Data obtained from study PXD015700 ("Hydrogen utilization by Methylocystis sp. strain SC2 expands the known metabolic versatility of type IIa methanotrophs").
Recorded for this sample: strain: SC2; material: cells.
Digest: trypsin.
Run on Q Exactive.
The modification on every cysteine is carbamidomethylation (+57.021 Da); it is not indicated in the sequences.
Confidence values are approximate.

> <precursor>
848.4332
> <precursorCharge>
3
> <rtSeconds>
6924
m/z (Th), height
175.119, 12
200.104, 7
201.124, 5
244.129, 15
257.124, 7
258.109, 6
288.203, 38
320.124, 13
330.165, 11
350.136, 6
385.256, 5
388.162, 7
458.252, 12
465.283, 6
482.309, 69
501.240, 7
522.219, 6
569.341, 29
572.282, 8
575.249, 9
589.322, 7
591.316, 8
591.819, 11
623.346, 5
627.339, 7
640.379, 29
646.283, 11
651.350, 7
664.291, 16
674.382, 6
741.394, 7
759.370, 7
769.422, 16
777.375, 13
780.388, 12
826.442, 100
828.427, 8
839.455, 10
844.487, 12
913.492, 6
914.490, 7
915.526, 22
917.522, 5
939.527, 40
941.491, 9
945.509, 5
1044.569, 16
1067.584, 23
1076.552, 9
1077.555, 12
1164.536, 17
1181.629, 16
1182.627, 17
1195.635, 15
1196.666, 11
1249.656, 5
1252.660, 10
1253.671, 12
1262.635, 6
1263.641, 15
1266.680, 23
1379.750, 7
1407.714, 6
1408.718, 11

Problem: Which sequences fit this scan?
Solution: TAAYDAAISNWLAQQIGEASPPLR, near certain, 99%

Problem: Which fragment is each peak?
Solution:
y1	175.12
internal AQ	200.10
internal IS	201.12
b3	244.13
internal QQ	257.12
internal DAA	258.11
y2	288.20
internal AYD	350.14
y3	385.26
internal SNW	388.16
y4-NH3	465.28
y4	482.31
b5	522.22
y5	569.34
b6-H2O	575.25
y11-H2O++	589.32
y6-NH3	623.35
y6	640.38
b7-H2O	646.28
b7	664.29
b8-H2O	759.37
y7	769.42
b8	777.38
y8	826.44
y9	939.53
y10	1067.58
b11	1164.54
y11	1195.64
y12-NH3	1249.66
y12	1266.68

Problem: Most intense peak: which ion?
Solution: Identity of m/z 826.442: y8 - the last 8 residues (GEASPPLR), charge 1+.

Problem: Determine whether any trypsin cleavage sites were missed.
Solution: Zero.